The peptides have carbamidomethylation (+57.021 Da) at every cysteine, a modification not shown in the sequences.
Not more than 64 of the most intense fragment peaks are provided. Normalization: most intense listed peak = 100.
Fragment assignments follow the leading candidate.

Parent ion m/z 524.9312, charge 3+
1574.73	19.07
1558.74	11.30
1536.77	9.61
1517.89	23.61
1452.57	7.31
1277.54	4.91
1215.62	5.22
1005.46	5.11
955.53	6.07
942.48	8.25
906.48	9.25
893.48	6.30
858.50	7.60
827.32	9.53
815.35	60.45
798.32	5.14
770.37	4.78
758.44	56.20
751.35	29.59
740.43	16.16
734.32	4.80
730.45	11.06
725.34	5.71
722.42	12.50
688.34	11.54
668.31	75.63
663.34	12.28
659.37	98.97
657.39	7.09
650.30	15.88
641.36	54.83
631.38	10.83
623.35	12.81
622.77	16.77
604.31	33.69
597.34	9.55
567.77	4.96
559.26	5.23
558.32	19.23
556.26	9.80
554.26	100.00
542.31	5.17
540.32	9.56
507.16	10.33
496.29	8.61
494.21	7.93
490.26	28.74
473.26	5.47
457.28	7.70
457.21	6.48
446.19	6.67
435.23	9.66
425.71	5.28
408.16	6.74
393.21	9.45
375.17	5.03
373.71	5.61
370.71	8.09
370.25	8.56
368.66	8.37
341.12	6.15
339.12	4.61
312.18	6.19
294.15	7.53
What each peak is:
y2	294.15
b3	370.25
b7-H2O 2+	370.71
int NPY	375.17
int PYM[Oxidation]	408.16
y3	457.21
b4	457.28
b5-H2O	540.32
y4	554.26
b5	558.32
y5-CH4SO	604.31
a6	631.38
b6-H2O	641.36
b6	659.37
y5	668.31
a7	730.45
b7-H2O	740.43
y6-CH4SO	751.35
b7	758.44
y6-NH3	798.32
y6	815.35
Best candidate: KLQSTTVM[Oxidation]NPYM[Oxidation]K (prob. 0.99)
Monoisotopic mass: 1571.7688 Da
Precursor error: +1.9 ppm
Matched intensity: 62%
Cleavages seen: 9 of 12
Source protein: Apolipoprotein B-100 (APOB, P04114)
Position in protein: 4541-4553
Taxon: Homo sapiens
Neutral mass: 1571.772 Da
Order taken from the database: K1-Q3, M12-K13

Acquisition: This sample is of Homo sapiens origin. The digest was prepared with trypsin. MS instrument: timsTOF Pro. Fragments with a clear isotope pattern were recalculated as singly charged ions.